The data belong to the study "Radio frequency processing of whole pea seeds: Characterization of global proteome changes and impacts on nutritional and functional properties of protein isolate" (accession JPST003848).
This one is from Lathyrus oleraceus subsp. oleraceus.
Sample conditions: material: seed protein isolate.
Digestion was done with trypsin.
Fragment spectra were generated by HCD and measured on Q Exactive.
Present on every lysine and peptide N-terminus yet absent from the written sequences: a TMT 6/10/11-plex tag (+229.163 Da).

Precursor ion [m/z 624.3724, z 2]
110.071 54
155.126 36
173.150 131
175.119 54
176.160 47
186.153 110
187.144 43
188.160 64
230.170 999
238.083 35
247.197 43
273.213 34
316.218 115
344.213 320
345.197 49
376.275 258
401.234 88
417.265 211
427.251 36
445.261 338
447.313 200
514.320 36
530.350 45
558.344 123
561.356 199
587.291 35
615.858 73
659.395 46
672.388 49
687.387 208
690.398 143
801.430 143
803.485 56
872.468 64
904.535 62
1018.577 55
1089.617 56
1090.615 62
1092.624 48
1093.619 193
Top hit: NTLENAK
Reliability: firm, 99%
PTMs: only the fixed ones | Molecular formula: C48[13C]8H96N12[15N]2O17 | Theoretical neutral mass: 1246.7287 Da | Error: +1.2 ppm | Intensity explained: 74% | Cleavages seen: 6 of 6 | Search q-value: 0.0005 | Taxon: Pisum sativum | Measured neutral mass: 1246.730 Da
Explained peaks: y(1) at 376.275, y(2) at 447.313, y(3) at 561.356, y(4) at 690.398, y(5) at 803.485, y(6) at 904.535, b(1) at 344.213, b(2) at 445.261, b(3) at 558.344, b(4) at 687.387, b(5) at 801.430, b(6) at 872.468, y(4)-H2O at 672.388, b(2)-H2O at 427.251, a(1) at 316.218, a(2) at 417.265, a(3) at 530.350, a(4) at 659.395, prec-NH3 2+ at 615.858, intact tag at 230.170